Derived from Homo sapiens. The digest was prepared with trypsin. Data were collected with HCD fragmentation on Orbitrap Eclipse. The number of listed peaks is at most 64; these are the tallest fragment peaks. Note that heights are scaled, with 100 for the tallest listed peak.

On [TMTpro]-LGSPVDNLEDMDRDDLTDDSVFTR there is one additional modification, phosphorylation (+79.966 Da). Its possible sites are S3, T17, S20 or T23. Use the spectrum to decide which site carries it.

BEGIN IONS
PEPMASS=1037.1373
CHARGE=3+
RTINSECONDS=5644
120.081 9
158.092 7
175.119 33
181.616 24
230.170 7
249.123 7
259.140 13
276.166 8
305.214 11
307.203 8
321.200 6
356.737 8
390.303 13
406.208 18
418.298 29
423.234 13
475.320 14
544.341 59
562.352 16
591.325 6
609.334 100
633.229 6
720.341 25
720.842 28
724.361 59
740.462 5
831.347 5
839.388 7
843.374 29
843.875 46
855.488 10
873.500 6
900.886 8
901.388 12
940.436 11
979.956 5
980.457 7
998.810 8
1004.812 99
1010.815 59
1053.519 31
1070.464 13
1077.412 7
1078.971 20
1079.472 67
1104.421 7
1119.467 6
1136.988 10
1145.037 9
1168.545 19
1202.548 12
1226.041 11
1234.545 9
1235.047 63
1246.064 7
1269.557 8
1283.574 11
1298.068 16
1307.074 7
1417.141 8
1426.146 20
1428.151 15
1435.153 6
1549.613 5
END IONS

S3 is the modified position, so the peptide reads [TMTpro]-LGS[Phospho]PVDNLEDMDRDDLTDDSVFTR. A fit to y12 2+ at 720.341, y14 2+ at 843.374 and y9 at 1053.519 is obtained with S3 and not with T17. There is a fit between y5 at 609.334, y6 at 724.361 and y9 at 1053.519 and S3, and none between y5 at 609.334, y6 at 724.361 and y9 at 1053.519 and S20. Ion(s) y5 at 609.334, y6 at 724.361 and y9 at 1053.519: match for S3, no match for T23.

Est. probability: 0.99
Labelled peaks:
  175.119 y1
  276.166 y2
  423.234 y3
  609.334 y5
  724.361 y6
  839.388 y7
  940.436 y8
  1053.519 y9
  1168.545 y10
  1283.574 y11
  720.341 y12 2+
  843.374 y14 2+
  900.886 y15 2+
  1078.971 y18 2+
  1234.545 y21 2+
  418.298 b1
  475.320 b2
  158.092 y1-NH3
  259.140 y2-NH3
  406.208 y3-NH3
  591.325 y5-H2O
  1070.464 y18-NH3 2+
  1226.041 y21-NH3 2+
  544.341 b3-H3PO4
  740.462 b5-H3PO4
  855.488 b6-H3PO4
  979.956 b15-H3PO4 2+
  390.303 a1
  249.123 int(FT)
  120.081 imm(F)
  305.214 whole tag
  720.842 y12 2+ M+1
  843.875 y14 2+ M+1
  901.388 y15 2+ M+1
  980.457 b15-H3PO4 2+ M+1